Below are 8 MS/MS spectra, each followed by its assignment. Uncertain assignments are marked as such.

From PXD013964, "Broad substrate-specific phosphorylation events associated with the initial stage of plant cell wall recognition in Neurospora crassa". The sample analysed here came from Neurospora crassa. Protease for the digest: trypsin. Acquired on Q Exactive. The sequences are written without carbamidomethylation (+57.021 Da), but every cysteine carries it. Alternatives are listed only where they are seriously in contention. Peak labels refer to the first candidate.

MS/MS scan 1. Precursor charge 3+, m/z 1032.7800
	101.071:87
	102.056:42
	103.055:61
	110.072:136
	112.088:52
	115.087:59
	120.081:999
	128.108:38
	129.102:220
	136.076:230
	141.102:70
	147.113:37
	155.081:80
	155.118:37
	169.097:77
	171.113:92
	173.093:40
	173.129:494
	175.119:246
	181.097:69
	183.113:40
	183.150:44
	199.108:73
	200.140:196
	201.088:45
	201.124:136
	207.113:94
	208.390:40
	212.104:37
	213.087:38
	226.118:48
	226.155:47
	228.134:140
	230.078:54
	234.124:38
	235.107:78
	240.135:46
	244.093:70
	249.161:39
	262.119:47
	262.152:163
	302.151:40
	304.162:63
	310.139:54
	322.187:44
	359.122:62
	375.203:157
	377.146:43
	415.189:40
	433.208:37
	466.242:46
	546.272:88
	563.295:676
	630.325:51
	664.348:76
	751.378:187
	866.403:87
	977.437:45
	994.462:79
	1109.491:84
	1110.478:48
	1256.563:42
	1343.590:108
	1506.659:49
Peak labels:
m/z 175.12: y(1) +R
m/z 262.15: y(2) +S
m/z 466.24: y(4) +GF
m/z 563.30: y(5) +P
m/z 664.35: y(6) +T
m/z 751.38: y(7) +S
m/z 866.40: y(8) +D
m/z 994.46: y(9) +Q
m/z 1109.49: y(10) +D
m/z 1256.56: y(11) +F
m/z 1343.59: y(12) +S
m/z 1506.66: y(13) +Y
m/z 228.13: b(2) +NL
m/z 375.20: b(3) +F
m/z 546.27: y(5)-NH3
m/z 977.44: y(9)-NH3
m/z 630.33: b(6)-H3PO4
m/z 200.14: a(2)
m/z 155.08: internal PG
m/z 171.11: internal TP-CO
m/z 173.09: internal TA
m/z 173.13: internal VT-CO
m/z 181.10: internal TP-H2O
m/z 183.11: internal VT-H2O
m/z 199.11: internal TP
m/z 201.09: internal AE
m/z 201.12: internal VT
m/z 207.11: internal FS-CO
m/z 230.08: internal DN
m/z 234.12: internal NF-CO
m/z 235.11: internal FS
m/z 244.09: internal DQ
m/z 262.12: internal NF
m/z 302.15: internal PGF
m/z 359.12: internal EDN
m/z 377.15: internal DNF
m/z 101.07: imm(Q)
m/z 102.06: imm(E)
m/z 112.09: imm(R-NH3)
m/z 120.08: imm(F)
m/z 136.08: imm(Y)
Likeliest peptide: NLFSS(ph)VTAAEDNFLYSFDQDSTPGFSR via the M+1 peak
Certainty: 0.40
Competing matches: NLFS(ph)SVTAAEDNFLYSFDQDSTPGFSR via the M+1 peak (0.30); NLFSSVT(ph)AAEDNFLYSFDQDSTPGFSR via the M+1 peak (0.20); NLFSS(ph)VTAAEDN(deam)FLYSFDQDSTPGFSR (0.10)

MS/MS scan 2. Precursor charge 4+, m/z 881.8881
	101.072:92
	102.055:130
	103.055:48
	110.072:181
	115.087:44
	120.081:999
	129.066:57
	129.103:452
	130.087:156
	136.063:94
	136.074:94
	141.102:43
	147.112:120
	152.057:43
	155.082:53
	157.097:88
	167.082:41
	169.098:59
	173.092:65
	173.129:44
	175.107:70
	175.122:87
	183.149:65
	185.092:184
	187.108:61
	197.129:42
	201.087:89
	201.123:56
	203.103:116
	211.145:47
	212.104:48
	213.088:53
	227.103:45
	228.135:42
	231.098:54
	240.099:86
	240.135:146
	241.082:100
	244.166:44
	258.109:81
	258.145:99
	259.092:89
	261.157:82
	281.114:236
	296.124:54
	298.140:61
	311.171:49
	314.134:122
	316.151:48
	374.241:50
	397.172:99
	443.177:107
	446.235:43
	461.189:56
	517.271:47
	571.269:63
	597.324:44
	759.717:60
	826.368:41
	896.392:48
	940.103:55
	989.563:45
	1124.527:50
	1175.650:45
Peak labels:
m/z 147.11: y(1) +K
m/z 203.10: b(2) +TT
m/z 461.19: b(4) +EE
m/z 129.10: y(1)-H2O
m/z 130.09: y(1)-NH3
m/z 258.15: y(2)-H2O
m/z 173.09: y(3)-H2O 2+
m/z 185.09: b(2)-H2O
m/z 314.13: b(3)-H2O
m/z 443.18: b(4)-H2O
m/z 175.11: a(2)
m/z 298.14: internal PAE
m/z 597.32: internal PLEEK
m/z 101.07: imm(Q)
m/z 102.06: imm(E)
m/z 110.07: imm(H)
Likeliest peptide: TTEEQPS(ph)EEKPLEEKPAEEETVHEDTSSEK via the M+2 peak
Certainty: 0.20
Competing matches: TTEEQPSEEKPLEEKPAEEET(ph)VHEDTSSEK via the M+2 peak (0.15); TTEEQPSEEKPLEEKPAEEETVHEDTS(ph)SEK via the M+2 peak (0.10); TTEEQPSEEKPLEEKPAEEETVHEDTSS(ph)EK via the M+2 peak (0.05); none of these (0.50)
The doubt is over which residue is modified.

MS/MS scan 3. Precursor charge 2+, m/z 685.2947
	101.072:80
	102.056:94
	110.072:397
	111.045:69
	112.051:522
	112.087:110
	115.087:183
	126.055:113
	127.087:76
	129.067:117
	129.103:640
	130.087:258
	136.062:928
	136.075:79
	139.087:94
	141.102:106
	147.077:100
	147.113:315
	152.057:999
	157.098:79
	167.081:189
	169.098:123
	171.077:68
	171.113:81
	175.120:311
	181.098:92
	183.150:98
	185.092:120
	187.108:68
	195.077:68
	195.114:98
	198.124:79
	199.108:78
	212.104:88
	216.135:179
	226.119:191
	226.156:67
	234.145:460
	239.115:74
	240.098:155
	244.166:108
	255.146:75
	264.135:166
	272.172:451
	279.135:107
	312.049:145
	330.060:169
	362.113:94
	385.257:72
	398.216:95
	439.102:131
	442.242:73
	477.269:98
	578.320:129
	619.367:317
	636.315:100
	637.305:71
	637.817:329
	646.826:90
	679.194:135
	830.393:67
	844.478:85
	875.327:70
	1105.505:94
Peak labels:
m/z 147.11: y(1) +K
m/z 234.15: y(2) +S
m/z 477.27: y(5) +SGV
m/z 578.32: y(6) +T
m/z 195.11: b(2) +PP
m/z 362.11: b(3) +S(ph)
m/z 679.19: b(6) +SDD
m/z 129.10: y(1)-H2O
m/z 130.09: y(1)-NH3
m/z 216.14: y(2)-H2O
m/z 264.14: b(3)-H3PO4
m/z 875.33: b(8)-H2O
m/z 636.32: p-H3PO4 2+
Likeliest peptide: PPS(ph)SDDITSGVSK
Certainty: 0.80
Competing matches: PPSS(ph)DDITSGVSK (0.20)
The doubt is over which residue is modified.

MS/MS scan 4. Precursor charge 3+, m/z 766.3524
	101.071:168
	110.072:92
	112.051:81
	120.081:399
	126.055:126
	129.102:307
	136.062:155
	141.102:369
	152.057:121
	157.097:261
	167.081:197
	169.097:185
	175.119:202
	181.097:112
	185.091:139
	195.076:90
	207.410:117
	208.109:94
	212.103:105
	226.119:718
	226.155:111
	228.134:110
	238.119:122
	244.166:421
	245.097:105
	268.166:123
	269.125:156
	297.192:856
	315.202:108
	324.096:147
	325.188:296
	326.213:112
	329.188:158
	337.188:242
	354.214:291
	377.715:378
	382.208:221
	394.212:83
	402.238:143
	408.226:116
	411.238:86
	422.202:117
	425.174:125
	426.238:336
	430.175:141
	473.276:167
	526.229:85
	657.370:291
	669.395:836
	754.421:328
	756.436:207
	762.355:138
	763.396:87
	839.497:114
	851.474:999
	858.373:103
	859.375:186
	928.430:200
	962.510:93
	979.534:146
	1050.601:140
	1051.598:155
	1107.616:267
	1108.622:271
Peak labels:
m/z 175.12: y(1) +R
m/z 657.37: y(7)
m/z 329.19: y(7) 2+
m/z 754.42: y(8) +P
m/z 377.72: y(8) 2+
m/z 851.47: y(9) +P
m/z 426.24: y(9) 2+
m/z 979.53: y(10) +Q
m/z 962.51: y(10)-NH3
m/z 228.13: internal GGL
m/z 325.19: internal VQP
m/z 430.18: internal PM(ox)GQ
m/z 101.07: imm(Q)
m/z 120.08: imm(F)
Likeliest peptide: SSTGQT(ph)PM(ox)GQFVQPPPSAGGLR via the M+1 peak
Certainty: 0.50
Competing matches: S(ph)STGQTPM(ox)GQFVQPPPSAGGLR via the M+1 peak (0.20); SS(ph)TGQTPM(ox)GQFVQPPPSAGGLR via the M+1 peak (0.10); SST(ph)GQTPM(ox)GQFVQPPPSAGGLR via the M+1 peak (0.05)
The doubt is over which residue is modified.

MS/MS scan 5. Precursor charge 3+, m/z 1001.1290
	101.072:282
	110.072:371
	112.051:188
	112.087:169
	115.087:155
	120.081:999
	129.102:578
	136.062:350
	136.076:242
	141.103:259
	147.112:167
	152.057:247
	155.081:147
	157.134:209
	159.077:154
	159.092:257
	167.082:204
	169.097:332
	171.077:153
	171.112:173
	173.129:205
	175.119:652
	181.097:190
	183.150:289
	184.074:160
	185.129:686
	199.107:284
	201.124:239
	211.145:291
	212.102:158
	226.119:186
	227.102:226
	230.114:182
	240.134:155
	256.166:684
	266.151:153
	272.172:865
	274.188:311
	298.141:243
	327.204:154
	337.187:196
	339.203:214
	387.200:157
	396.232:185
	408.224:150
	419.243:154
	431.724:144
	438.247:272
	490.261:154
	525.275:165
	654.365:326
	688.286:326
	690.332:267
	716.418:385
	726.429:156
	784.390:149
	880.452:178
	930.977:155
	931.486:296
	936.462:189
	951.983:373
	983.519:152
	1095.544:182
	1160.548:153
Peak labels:
m/z 175.12: y(1) +R
m/z 226.12: b(2) +PQ
m/z 101.07: imm(Q)
m/z 110.07: imm(H)
m/z 112.09: imm(R-NH3)
m/z 120.08: imm(F)
m/z 159.09: imm(W)
Likeliest peptide: PQCWDHGCNGRQFSTFSNLLRHQR
Certainty: 0.35
Competing matches: none of these (0.65)

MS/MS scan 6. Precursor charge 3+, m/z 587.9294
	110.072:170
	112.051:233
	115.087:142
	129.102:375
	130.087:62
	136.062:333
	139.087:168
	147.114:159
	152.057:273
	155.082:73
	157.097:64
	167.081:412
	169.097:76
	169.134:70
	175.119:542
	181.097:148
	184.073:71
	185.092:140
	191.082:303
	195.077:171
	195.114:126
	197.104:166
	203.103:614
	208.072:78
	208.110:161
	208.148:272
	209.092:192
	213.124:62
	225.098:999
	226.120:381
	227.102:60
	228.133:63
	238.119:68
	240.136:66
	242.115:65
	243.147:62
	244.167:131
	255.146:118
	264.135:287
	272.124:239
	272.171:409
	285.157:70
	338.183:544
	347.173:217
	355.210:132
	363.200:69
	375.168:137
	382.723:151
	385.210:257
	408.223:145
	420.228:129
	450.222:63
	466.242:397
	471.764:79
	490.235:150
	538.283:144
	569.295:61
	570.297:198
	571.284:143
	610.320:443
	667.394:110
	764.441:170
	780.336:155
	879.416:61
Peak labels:
m/z 147.11: y(1) +K
m/z 450.22: y(4) +SSE
m/z 780.34: y(7) +TND
m/z 879.42: y(8) +V
m/z 243.15: b(2) +NK
m/z 129.10: y(1)-H2O
m/z 130.09: y(1)-NH3
m/z 226.12: b(2)-NH3
Likeliest peptide: NKSTGNLS(ph)VTNDSSEK via the M+1 peak
Certainty: 0.45
Competing matches: NKS(ph)TGNLSVTNDSSEK via the M+1 peak (0.15); NKST(ph)GNLSVTNDSSEK via the M+1 peak (0.10); none of these (0.30)
The doubt is over which residue is modified.

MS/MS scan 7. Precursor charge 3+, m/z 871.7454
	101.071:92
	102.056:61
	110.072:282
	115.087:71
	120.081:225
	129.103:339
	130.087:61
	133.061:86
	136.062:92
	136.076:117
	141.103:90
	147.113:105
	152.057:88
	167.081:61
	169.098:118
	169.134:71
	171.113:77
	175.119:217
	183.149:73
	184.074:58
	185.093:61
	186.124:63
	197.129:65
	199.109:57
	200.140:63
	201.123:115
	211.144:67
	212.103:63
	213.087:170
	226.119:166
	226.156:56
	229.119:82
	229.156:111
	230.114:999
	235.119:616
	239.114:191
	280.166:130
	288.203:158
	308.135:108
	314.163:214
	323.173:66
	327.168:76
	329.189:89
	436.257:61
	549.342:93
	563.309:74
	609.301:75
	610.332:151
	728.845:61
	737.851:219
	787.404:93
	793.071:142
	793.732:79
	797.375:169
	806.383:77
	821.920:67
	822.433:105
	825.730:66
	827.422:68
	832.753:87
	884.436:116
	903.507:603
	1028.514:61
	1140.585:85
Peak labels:
m/z 175.12: y(1) +R
m/z 329.19: y(3) +GP
m/z 610.33: y(6) +PPS
m/z 903.51: y(9) +PPV
m/z 825.73: y(24) 3+
m/z 235.12: b(2) +HP
m/z 1140.59: y(23)-H3PO4 2+
m/z 314.16: b(3)-H2O
m/z 806.38: b(16)-H3PO4 2+
m/z 323.17: internal PPQ
m/z 327.17: internal PQT
m/z 101.07: imm(Q)
m/z 110.07: imm(H)
Likeliest peptide: HPPQTPSGPSRPDTSS(ph)PPVPPSGPR via the M+1 peak
Certainty: 0.25
Competing matches: HPPQT(ph)PSGPSRPDTSSPPVPPSGPR via the M+1 peak (0.15); HPPQTPSGPS(ph)RPDTSSPPVPPSGPR via the M+1 peak (0.05); HPPQTPS(ph)GPSRPDTSSPPVPPSGPR via the M+1 peak (0.05); none of these (0.50)
The doubt is over which residue is modified.

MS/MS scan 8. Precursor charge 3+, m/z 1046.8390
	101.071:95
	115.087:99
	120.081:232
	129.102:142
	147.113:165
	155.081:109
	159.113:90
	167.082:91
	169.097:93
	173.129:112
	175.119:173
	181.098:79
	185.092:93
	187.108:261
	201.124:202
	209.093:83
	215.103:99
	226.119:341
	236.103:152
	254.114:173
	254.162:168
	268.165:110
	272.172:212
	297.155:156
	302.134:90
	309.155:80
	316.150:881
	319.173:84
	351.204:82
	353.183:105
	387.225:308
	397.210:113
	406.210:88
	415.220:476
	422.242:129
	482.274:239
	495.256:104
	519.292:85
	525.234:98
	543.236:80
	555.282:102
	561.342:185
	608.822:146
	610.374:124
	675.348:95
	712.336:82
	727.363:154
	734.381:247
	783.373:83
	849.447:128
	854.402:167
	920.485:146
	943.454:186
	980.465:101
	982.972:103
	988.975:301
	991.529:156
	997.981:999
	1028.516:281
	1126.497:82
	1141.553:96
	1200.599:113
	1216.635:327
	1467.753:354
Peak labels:
m/z 147.11: y(1) +K
m/z 159.11: y(3) 2+ +GI
m/z 561.34: y(5) +PF
m/z 849.45: y(8) +SNS
m/z 920.49: y(9) +A
m/z 991.53: y(10) +A
m/z 1216.64: y(12) +PQ
m/z 608.82: y(12) 2+
m/z 1141.55: y(22) 2+
m/z 187.11: b(2) +SV
m/z 302.13: b(3) +D
m/z 129.10: y(1)-H2O
m/z 997.98: y(19)-H2O 2+
m/z 169.10: b(2)-H2O
m/z 543.24: b(6)-H2O
m/z 297.16: internal APQ
m/z 495.26: internal PPATQ
m/z 101.07: imm(Q)
m/z 120.08: imm(F)
Likeliest peptide: SVDSTAPTPPATQPSS(ph)VFAPQAASNSPFGIK via the M+1 peak
Certainty: 0.25
Competing matches: SVDSTAPTPPATQPS(ph)SVFAPQAASNSPFGIK via the M+1 peak (0.20); SVDSTAPTPPAT(ph)QPSSVFAPQAASNSPFGIK via the M+1 peak (0.15); SVDSTAPT(ph)PPATQPSSVFAPQAASNSPFGIK via the M+1 peak (0.15); none of these (0.25)
The doubt is over which residue is modified.